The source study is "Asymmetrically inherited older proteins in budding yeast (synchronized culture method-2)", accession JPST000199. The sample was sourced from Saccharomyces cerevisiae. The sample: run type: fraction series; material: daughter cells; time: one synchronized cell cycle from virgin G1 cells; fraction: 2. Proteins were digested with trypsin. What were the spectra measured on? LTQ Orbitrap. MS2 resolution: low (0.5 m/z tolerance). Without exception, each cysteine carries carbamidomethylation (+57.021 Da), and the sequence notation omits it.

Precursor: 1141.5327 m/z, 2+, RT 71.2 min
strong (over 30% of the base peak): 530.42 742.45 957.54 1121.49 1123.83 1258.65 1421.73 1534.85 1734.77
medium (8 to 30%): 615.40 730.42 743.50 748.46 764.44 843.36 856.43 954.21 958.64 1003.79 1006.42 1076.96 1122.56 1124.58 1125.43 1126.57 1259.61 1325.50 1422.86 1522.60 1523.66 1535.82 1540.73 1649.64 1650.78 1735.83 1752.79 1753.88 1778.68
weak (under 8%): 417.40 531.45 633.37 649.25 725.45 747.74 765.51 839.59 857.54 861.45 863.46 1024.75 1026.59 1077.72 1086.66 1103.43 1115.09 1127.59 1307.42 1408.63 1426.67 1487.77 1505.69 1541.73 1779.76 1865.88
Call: EFVKEDIYDGETNPDLQNR - confident, 99%
Modifications: none
Elemental formula: C98H148N26O37
Precursor error: +0.4 ppm
Share of listed intensity explained: 69%
Bonds covered: 13 of 18
Taxon: Saccharomyces cerevisiae
Ions assigned:
y4	530.42
y6	742.45
b9-H2O	1121.49
y12	1421.73
y8	957.54
y13	1534.85
y11	1258.65
b15-H2O	1734.77
y7	856.43
y16 2+	954.21
b13	1540.73
b15	1752.79
y10-NH3	1126.57
y12 isotope	1422.86
y17 2+	1003.79
b6-H2O	730.42
y6 isotope	743.50
y8 isotope	958.64
b5-H2O	615.40
y18 2+	1076.96
b15 isotope	1753.88
b6	748.46
b11	1325.50
b8-H2O	1006.42
b7-H2O	843.36
y11 isotope	1259.61
y13 isotope	1535.82
y6-NH3	725.45
y9	1086.66
b13 isotope	1541.73
y4 isotope	531.45
b7	861.45
b12-H2O	1408.63
b12	1426.67
b8	1024.75
y10-NH3 isotope	1127.59
b5	633.37
y7 isotope	857.54
b16	1865.88
y7-NH3	839.59
y3	417.40